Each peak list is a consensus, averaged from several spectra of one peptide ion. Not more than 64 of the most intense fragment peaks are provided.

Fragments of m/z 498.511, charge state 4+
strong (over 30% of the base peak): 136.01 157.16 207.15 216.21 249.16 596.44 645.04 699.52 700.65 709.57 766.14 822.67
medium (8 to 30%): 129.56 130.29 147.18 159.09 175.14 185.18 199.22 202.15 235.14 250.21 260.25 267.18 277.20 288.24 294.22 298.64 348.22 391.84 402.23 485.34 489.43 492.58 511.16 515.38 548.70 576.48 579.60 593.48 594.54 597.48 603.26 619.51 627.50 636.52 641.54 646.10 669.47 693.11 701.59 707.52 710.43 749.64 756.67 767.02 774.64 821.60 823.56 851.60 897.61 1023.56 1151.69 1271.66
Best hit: LAYLIEHQSDREEFLK (0.99)
Matched intensity: 38% | Stretches of unproven order: L1-A2, S9-D10, R11-F14
Annotation: 136.01 immonium Y, 147.18 y1+, 157.16 a2+, 185.18 b2+, 260.25 y2+, 348.22 b3+, 511.16 y12+++, 576.48 y9++, 603.26 y14+++, 645.04 y10++, 709.57 y11++, 766.14 y12++, 821.60 y6+, 822.67 y13++, 1023.56 y8+, 1151.69 y9+

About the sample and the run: Taxon: Zea mays. The fragments were produced by HCD. The fragment scans are low resolution (about ±0.5 m/z).